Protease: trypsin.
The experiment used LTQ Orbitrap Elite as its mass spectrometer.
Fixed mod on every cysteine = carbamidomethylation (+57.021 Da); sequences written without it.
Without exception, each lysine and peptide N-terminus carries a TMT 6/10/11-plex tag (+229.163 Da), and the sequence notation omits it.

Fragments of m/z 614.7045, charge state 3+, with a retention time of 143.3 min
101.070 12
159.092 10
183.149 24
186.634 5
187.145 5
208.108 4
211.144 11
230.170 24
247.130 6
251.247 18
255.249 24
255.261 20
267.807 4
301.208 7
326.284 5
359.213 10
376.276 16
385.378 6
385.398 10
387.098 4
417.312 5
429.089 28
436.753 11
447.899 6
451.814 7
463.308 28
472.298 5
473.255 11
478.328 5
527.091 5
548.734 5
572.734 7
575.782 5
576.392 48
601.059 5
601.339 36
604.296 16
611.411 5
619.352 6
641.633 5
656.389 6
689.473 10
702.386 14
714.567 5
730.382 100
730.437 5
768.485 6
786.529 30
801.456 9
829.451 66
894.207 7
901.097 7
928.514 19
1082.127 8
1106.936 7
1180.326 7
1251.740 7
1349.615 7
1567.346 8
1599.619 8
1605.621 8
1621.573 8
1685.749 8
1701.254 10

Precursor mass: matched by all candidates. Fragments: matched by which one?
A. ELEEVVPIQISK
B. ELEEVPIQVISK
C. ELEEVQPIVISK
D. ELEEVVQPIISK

D
A count of matched b and y ions gives 9 for A, 8 for B, 8 for C and 11 for D.

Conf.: secure, 99%
Annotation:
b4: 730.38
b5: 829.45
y3: 576.39
b3: 601.34
y5: 786.53
y2: 463.31
int. PI-CO: 183.15
whole tag: 230.17
b6: 928.51
y1: 376.28
a4: 702.39
imm Q: 101.07
int. PI: 211.14
y4: 689.47
b1: 359.21
a5: 801.46
b2: 472.30